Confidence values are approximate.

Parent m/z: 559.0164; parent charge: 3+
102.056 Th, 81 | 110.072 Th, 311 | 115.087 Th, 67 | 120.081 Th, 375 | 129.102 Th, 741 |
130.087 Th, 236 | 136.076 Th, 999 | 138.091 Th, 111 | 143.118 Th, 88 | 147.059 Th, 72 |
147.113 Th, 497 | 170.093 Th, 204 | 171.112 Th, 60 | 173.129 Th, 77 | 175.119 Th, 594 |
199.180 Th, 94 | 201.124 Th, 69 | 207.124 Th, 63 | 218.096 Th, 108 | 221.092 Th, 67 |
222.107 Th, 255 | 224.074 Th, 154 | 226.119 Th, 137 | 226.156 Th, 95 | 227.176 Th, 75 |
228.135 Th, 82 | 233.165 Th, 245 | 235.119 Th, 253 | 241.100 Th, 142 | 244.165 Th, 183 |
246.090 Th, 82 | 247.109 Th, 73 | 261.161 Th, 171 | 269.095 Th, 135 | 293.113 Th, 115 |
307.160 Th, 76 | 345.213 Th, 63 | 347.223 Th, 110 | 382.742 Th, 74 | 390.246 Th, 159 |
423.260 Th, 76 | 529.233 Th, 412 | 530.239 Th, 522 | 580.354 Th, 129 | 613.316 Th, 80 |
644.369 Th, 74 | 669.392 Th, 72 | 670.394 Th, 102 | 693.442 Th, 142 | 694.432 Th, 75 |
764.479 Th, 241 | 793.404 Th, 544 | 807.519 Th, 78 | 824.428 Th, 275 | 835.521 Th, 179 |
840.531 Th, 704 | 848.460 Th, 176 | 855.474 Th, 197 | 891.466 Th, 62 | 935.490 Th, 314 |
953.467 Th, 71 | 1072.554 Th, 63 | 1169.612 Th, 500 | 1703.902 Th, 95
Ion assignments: y1-H2O 129.102 | y7 840.531 | b3-H2O(2+) 175.119 | y1 147.113 | b8 764.479 | y1-NH3 130.087 | b9 835.521 | b7 693.442 | b6 580.354 | b7(2+) 347.223 | a9 807.519 | b8(2+) 382.742
Interpretation: LRPGVGLAAPQINIKK (confidence 90%)
Mods: none | Chemical formula: C76H135N23O19 | Calculated monoisotopic mass: 1674.0305 Da | Mass error: -1.8 ppm | Explained intensity: 29% | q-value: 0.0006 | Organism: Bacillus subtilis | Neutral mass: 1674.027 Da

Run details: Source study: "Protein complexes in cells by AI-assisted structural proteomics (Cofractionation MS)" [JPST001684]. Species sampled: Bacillus subtilis subsp. subtilis str. 168. Conditions of this sample: strain: 168. The protease here was trypsin. Note that the instrument was Q Exactive.